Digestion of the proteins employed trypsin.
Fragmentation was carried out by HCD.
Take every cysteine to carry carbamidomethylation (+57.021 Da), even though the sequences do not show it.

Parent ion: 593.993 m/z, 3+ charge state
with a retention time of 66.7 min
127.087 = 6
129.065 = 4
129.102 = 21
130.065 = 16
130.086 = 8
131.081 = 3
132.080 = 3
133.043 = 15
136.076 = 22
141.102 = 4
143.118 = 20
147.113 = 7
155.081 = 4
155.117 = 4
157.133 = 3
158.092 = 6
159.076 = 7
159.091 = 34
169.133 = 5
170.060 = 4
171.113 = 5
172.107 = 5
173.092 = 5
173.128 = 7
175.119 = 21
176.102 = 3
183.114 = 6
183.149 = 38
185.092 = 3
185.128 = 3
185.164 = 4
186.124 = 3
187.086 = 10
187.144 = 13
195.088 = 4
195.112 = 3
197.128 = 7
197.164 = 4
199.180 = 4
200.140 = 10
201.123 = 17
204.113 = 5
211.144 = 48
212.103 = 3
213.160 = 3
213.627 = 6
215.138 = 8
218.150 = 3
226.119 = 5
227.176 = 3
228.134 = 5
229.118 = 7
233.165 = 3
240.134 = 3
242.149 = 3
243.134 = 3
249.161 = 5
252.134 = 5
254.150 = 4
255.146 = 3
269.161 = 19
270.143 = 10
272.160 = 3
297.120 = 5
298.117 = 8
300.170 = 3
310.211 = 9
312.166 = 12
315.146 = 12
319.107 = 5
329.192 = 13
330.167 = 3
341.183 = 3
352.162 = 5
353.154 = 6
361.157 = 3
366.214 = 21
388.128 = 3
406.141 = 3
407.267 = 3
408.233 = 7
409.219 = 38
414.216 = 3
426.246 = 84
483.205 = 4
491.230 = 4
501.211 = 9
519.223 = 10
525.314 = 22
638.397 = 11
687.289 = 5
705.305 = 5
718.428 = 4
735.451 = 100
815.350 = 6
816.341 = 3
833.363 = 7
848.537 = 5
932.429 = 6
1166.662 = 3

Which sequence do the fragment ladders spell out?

The 3+ precursor ion, m/z 593.993, has neutral mass 1778.957 Da.

Start at 19.018 (water plus a proton) and follow the y series from the C-terminus:
y1 175.119: +156.101 = R
y3 329.192: +154.073 = a gap that fits G + P (order open)
y4 426.246: +97.054 = P
y5 525.314: +99.068 = V
y6 638.397: +113.083 = L/I
y7 735.451: +97.054 = P
y8 848.537: +113.086 = L/I
End of the y ladder to MH+: 931.43 = a gap (residues unknown)

b ladder as read from the N-terminus, with a proton (1.007) as the base:
b2 159.076: +158.069 = a gap that fits A + S, or G + T (order open)
b3 319.107: +160.031 = C(+57.02)
b4 406.141: +87.034 = S
b5 519.223: +113.082 = L/I
b6 705.305: +186.082 = W
b7 833.363: +128.058 = Q
b8 932.429: +99.066 = V

That gives (158.069 Da)CSLWQVLPLVP(154.073 Da)R; these steps do not settle the rest. L is written for L/I.

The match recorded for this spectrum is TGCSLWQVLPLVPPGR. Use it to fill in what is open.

The gap of 158.069 is TG, calculated 158.069.
The gap of 154.073 is PG, calculated 154.074.
The peptide's calculated mass is 1778.950 Da.

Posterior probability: 0.99
Fragment ions: {"y7+": 735.45, "y4+": 426.25, "int(LP)": 211.14, "y4-NH3+": 409.22, "int(LP-CO)": 183.15, "immonium W": 159.09, "y5+": 525.31, "y1+": 175.12, "int(SL)": 201.12, "immonium C(cam)": 133.04, "y3+": 329.19, "int(WQ)": 315.15, "y3-NH3+": 312.17, "y6+": 638.40, "b5+": 519.22, "int(QV-CO)": 200.14, "b5-H2O+": 501.21, "int(VLP)": 310.21, "y4-H2O+": 408.23, "int(VP)": 197.13, "b7+": 833.36, "int(SL-CO)": 173.13, "b2+": 159.08, "y4++": 213.63, "b7-H2O+": 815.35, "b8+": 932.43, "int(SL-H2O)": 183.11, "int(PG-CO)": 127.09, "y1-NH3+": 158.09, "int(VP-CO)": 169.13, "b6+": 705.31, "b6-H2O+": 687.29, "b3+": 319.11, "int(PPG)": 252.13, "int(QV)": 228.13, "y8+": 848.54, "int(VL-CO)": 185.16, "a5+": 491.23, "int(PG)": 155.08, "y7-NH3+": 718.43, "b7-NH3+": 816.34, "int(PP)": 195.11, "b4+": 406.14, "int(WQV)": 414.22, "int(VL)": 213.16, "int(LW)": 300.17, "int(PLVP)": 407.27, "a2+": 131.08, "b4-H2O+": 388.13}